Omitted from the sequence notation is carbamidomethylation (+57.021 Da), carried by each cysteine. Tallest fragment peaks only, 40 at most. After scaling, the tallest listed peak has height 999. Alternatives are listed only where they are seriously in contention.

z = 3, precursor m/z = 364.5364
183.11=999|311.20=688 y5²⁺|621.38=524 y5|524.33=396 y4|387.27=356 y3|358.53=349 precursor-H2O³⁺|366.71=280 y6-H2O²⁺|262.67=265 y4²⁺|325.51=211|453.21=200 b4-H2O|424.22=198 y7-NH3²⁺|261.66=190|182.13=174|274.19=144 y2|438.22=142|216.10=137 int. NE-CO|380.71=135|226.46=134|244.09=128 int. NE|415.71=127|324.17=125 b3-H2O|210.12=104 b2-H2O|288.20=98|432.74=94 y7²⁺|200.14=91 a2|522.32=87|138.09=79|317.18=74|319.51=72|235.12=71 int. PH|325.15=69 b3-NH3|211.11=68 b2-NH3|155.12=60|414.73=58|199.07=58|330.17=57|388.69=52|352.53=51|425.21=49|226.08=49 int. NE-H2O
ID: QVNEPHIRV
ID confidence: firm
PTMs: none
Molecular formula: C47H78N16O14
Calculated monoisotopic mass: 1090.5883 Da
Error: -0.9 ppm
Share of listed intensity explained: 60%
Backbone bonds with an ion: 5 of 8
Residues whose order the peaks leave open: Q1-V2, N3-E4, R8-V9

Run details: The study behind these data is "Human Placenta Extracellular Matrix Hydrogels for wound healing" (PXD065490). Origin (species): Homo sapiens. Recorded for this sample: material: decellularized placental extracellular matrix. Proteolysis was carried out with trypsin. Acquisition instrument: Orbitrap Exploris 480.